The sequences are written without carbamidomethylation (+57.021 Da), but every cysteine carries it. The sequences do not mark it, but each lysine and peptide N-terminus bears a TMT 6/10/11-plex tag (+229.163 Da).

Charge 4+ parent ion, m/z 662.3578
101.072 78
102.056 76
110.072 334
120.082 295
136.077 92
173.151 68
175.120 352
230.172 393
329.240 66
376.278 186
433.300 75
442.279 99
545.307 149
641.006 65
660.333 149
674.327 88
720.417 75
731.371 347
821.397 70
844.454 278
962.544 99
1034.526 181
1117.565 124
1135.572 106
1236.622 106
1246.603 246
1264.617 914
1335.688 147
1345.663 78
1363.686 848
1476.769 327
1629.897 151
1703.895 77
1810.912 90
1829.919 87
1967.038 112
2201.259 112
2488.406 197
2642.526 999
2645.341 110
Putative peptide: HINTHSDTEVLLNVLADELQR (99%)
Modified residues: only the fixed ones
Calculated monoisotopic mass: 2645.3976 Da
Precursor mass error: +1.7 ppm
Backbone bonds with an ion: 11 of 20
From protein: Amidophosphoribosyltransferase (purF, Q0K8I2)
Residues: 122-142
Neutral mass: 2645.402 Da
Residues whose order the peaks leave open: H1-D7, L12-N13, E18-Q20
Ion assignments:
ion	m/z
immonium Q	101.072
immonium E	102.056
immonium H	110.072
y1	175.120
whole tag	230.172
y4	545.307
y5	660.333
y6	731.371
y7	844.454
b7	1034.526
b8-H2O	1117.565
b8	1135.572
a9	1236.622
b9-H2O	1246.603
b9	1264.617
a10	1335.688
b10-H2O	1345.663
b10	1363.686
b11	1476.769
b13	1703.895

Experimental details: The sample material stems from Cupriavidus necator H16. The proteins had been digested by trypsin. Instrument: Q Exactive. Multiply charged fragments may be listed at their singly charged m/z, since the data were charge-deconvoluted.